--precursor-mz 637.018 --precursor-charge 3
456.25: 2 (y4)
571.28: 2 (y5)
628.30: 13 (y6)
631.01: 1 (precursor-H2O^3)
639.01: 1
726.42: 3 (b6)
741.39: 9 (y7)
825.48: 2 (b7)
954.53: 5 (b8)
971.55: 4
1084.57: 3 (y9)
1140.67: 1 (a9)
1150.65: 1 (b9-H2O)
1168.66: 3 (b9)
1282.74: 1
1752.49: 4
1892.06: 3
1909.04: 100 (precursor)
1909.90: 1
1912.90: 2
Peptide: IDRLDLVEK[+86.0368]IGDTHAK - 40%
Observed mass: 1908.032 Da

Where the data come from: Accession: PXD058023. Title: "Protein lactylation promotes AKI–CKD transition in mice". The sample was taken from Mus musculus. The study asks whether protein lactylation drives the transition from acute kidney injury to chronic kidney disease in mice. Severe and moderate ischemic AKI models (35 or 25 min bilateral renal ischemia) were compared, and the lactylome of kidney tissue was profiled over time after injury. Protein cleavage by trypsin. Recorded on timsTOF Pro. The peak lists were processed by MaxQuant, which moves fragments of known charge to their 1+ m/z.